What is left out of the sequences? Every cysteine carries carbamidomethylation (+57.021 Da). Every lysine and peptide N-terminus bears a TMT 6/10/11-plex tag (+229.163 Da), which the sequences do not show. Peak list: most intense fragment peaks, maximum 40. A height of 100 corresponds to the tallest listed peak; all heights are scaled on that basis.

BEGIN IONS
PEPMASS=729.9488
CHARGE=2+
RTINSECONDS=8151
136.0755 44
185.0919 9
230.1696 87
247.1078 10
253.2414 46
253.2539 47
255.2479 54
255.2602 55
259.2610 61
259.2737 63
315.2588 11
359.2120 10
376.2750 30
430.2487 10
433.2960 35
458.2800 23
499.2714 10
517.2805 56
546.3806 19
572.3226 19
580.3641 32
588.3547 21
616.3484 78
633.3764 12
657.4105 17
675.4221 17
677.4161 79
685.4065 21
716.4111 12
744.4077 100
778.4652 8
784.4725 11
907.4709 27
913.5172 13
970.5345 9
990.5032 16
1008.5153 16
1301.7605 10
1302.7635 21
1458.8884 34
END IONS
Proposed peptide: IDNIVEGIK [99%]
Precursor mass error: -2.0 ppm; Intensity explained: 25%; Backbone bonds with an ion: 7 of 8; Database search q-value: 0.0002; Organism: Mytilus galloprovincialis; Precursor neutral mass: 1457.883 Da
Explained peaks:
- intact tag, 230.17
- prec, 1458.89
- y1, 376.28
- b2, 458.28
- b4, 685.41
- b3, 572.32
- y3, 546.38
- y4-18, 657.41
- y4, 675.42
- b6, 913.52
- a1, 315.26
- b5, 784.47
- b7, 970.53
Likely interfering peptide: EASVQYTLTSTTPFGK [z=3] - b2 430.25, y2 433.30, b3 517.28, y3 580.36, b4 616.35, y4 677.42, b5 744.41, y5 778.47, b6 907.47, b7 1008.52

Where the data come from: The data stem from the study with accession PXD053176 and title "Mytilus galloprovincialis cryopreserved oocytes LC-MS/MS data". The sample analysed here came from Mytilus galloprovincialis. Sample conditions: material: oocytes; multiplexed conditions: seawater control, DMSO 1.5 M, ethylene glycol 1.5 M, each cryoprotectant with flash freezing or monitored slow freezing; fraction: 5. Protein digestion was performed with trypsin. Instrument of acquisition: LTQ Orbitrap Elite.